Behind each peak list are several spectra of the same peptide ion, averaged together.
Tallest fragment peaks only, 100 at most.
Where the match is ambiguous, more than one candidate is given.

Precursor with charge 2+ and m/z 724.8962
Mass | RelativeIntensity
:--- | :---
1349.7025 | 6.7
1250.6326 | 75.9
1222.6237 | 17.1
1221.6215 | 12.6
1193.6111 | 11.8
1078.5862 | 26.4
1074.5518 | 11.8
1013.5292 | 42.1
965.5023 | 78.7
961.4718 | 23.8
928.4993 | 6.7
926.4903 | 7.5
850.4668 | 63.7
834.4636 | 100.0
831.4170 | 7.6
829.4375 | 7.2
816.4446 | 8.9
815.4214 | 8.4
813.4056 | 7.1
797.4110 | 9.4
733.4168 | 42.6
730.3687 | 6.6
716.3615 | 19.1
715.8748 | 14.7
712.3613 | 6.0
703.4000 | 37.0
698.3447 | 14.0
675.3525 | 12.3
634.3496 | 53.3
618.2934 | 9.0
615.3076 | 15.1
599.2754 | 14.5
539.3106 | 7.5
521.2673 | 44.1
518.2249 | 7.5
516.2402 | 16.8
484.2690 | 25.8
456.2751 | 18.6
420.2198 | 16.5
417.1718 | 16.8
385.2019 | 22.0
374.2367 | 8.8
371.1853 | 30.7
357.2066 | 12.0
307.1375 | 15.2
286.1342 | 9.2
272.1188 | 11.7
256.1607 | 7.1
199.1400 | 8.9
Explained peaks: 307.14 -> y2 +C[Carbamidomethyl]K | 420.22 -> y3 +L | 521.27 -> y4 +T | 634.35 -> y5 +L | 733.42 -> y6 +V | 834.46 -> y7 +T | 965.50 -> y8 +M | 1078.59 -> y9 +L | 1193.61 -> y10 +D | 1250.63 -> y11 +G | 1349.70 -> y12 +V | 675.35 -> y12++ | 199.14 -> b2 +VV | 256.16 -> b3 +G | 371.19 -> b4 +D | 484.27 -> b5 +L | 615.31 -> b6 +M | 716.36 -> b7 +T | 815.42 -> b8 +V | 928.50 -> b9 +L | 816.44 -> y7-H2O | 698.34 -> b7-H2O | 797.41 -> b8-H2O | 456.28 -> a5 | 715.87 -> p-H2O++ | 272.12 -> int(VGD) | 286.13 -> int(GDL) | 385.20 -> int(VGDL) | 417.17 -> int(GDLM)
Top hit: VVGDLMTVLTLC[Carbamidomethyl]K
Reliability: 99%
Matched intensity: 69%

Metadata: Sample source (organism): Zea mays. Fragmentation used: CID.